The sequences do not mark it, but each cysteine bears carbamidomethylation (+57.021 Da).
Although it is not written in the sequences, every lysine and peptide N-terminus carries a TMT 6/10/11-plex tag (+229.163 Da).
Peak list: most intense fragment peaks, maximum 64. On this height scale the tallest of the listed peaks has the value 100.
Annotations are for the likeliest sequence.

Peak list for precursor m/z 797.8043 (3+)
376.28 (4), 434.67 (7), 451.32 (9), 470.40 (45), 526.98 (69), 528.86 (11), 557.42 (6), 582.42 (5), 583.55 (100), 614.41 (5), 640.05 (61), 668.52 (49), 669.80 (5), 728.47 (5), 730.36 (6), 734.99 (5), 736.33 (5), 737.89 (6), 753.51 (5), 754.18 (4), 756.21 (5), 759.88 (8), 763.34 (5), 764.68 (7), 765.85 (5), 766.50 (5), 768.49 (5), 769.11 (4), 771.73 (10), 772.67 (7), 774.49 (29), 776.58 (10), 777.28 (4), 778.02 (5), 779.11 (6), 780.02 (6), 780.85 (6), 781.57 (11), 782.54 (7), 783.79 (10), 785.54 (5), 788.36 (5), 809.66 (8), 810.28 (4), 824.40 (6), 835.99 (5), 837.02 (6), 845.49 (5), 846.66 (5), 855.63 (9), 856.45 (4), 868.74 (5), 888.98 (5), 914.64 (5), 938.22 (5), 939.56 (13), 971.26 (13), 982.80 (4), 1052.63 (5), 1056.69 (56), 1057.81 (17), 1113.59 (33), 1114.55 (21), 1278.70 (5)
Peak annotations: [(451.32, "y3"), (774.49, "y6"), (845.49, "y7"), (1056.69, "y9"), (528.86, "y9++"), (1113.59, "y10"), (982.80, "y20++"), (939.56, "b9"), (470.40, "b9++"), (1052.63, "b10"), (526.98, "b10++"), (583.55, "b11++"), (640.05, "b12++"), (668.52, "b13++"), (809.66, "b16++"), (914.64, "b18++"), (971.26, "b19++"), (1057.81, "y9 13C"), (1114.55, "y10 13C")]
Ranking:
#1 PTGGVGAVALLIGPNAPLIFER, 90%
Modified residues: only the fixed ones
Molecular formula: C108[13C]4H184N27[15N]O29
Mass error: +0.9 ppm

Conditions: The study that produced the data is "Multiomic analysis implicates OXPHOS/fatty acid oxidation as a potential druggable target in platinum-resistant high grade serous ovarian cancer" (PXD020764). This sample is of Homo sapiens origin. Paired high grade serous ovarian cancer cell lines taken from three patients before and after acquiring platinum resistance were treated with carboplatin (8 and 24 hours) or vehicle, in biological triplicate, and profiled by multiomics to find pathways linked to resistance. These runs are the acetylome of the cell lines, multiplexed as six TMT-10plex groups, each with a pooled bridge channel. Proteins were subjected to digestion with trypsin. Setup: Orbitrap Fusion, CID. The fragment scans are low resolution (about ±0.5 m/z).